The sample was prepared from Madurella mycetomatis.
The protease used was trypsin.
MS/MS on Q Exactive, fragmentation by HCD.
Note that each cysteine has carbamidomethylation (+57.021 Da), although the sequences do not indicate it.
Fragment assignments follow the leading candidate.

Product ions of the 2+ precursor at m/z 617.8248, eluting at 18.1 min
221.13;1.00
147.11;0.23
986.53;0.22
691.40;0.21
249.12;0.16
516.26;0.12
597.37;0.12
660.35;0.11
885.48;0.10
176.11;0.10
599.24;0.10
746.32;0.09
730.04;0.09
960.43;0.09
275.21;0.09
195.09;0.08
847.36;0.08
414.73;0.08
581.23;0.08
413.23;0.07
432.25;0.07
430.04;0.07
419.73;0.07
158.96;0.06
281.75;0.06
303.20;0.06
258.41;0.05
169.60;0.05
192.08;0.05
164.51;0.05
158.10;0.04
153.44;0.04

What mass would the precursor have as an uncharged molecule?
1233.635 Da, from (m/z − 1.00728) × 2.

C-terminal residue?
Lysine (K)

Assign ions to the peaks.
147.11 [y1]; 195.09 [internal GH]; 221.13 [a2]; 249.12 [b2]; 275.21 [y2]; 414.73 [y7²⁺]; 691.40 [y6]; 746.32 [b7]; 847.36 [b8]; 885.48 [y8]; 960.43 [b9]; 986.53 [y9]

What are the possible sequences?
{"TFTGHSDTLKK": "99%"}